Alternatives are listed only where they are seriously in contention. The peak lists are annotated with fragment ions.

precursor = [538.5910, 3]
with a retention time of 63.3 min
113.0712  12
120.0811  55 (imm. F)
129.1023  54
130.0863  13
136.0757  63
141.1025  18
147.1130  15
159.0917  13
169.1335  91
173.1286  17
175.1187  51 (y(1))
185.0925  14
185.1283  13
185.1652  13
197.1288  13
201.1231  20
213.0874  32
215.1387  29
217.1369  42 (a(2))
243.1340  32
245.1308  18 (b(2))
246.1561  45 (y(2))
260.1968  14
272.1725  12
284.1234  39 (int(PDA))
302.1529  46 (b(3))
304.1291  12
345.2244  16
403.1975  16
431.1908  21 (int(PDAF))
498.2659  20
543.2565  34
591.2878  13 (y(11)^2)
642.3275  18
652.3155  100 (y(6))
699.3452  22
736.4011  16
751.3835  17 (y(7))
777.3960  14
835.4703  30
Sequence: LMGMPDAFVPHGDAR (99%)
PTMs: none
Chemical formula: C70H108N20O20S2
Theoretical neutral mass: 1612.7490 Da
Precursor mass error: +1.3 ppm
Species: Myxococcus xanthus
Measured neutral mass: 1612.751 Da
Order not shown by the fragments: L1-M2, P5-F8, P10-D13

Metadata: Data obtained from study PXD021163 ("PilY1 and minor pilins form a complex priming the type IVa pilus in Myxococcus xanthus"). The sample was taken from Myxococcus xanthus DK 1622. The sample: strain: DK1622 derivative. The protease here was trypsin. The instrument was Q Exactive.